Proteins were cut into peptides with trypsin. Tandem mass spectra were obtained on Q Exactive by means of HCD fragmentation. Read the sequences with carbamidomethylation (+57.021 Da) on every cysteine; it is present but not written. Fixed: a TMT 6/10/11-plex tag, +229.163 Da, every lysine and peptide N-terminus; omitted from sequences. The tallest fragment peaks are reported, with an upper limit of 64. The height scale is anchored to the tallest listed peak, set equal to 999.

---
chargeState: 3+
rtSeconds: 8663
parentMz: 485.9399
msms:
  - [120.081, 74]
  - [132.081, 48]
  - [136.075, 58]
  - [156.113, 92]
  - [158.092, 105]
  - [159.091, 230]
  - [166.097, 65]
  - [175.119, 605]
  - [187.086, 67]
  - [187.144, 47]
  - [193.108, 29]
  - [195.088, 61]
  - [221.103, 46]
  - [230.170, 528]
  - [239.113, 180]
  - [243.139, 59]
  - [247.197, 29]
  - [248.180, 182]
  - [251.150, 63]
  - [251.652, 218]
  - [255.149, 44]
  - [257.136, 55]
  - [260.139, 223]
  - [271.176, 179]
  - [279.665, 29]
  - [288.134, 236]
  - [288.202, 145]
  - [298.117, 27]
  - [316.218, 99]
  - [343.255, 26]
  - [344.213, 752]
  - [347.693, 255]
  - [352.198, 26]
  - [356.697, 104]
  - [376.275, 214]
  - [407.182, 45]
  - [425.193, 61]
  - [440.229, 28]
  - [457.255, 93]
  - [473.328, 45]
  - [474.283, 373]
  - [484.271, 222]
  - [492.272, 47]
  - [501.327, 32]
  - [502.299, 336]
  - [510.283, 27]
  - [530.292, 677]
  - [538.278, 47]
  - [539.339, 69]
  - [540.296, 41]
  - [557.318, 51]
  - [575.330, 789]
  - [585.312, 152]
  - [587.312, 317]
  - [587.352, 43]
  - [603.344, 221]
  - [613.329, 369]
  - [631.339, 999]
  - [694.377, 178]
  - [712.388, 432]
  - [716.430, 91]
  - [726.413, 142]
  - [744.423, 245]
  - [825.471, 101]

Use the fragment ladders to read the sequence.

The precursor, m/z 485.9399 with charge state 3+, has neutral mass 1454.798 Da.

y ladder, starting at 19.018 for water plus a proton, read from the C-terminus:
y1 175.119: +156.101 = R
y2 288.202: +113.083 = L/I
y3 474.283: +186.081 = W
y4 575.330: +101.047 = T
y5 712.388: +137.058 = H
y6 825.471: +113.083 = L/I
Final y -> MH+: 630.33 = a gap (residues unknown)

b series from the N-terminal end, starting value H+ (1.007):
b1 344.213: +343.206 = N with the terminal +229.16
b2 530.292: +186.079 = W
b3 631.339: +101.047 = T
b4 744.423: +113.084 = L/I

Result: NWTIHTWIR, 1454.799 Da (calculated). Telling L from I takes more than these masses.

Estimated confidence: 99%
Peak labels:
158.092	y1-NH3
159.091	W immonium
175.119	y1
221.103	internal HT-H2O
230.170	whole tag
239.113	internal HT
251.150	internal IH
260.139	internal WT-CO
271.176	y2-NH3
288.134	internal WT
288.202	y2
316.218	a1
344.213	b1
347.693	y5-H2O(2+)
352.198	internal TIH
356.697	y5(2+)
407.182	internal HTW-H2O
425.193	internal HTW
457.255	y3-NH3
474.283	y3
502.299	a2
530.292	b2
538.278	internal WTIH
557.318	y4-H2O
575.330	y4
603.344	a3
613.329	b3-H2O
631.339	b3
694.377	y5-H2O
712.388	y5
716.430	a4
726.413	b4-H2O
744.423	b4
825.471	y6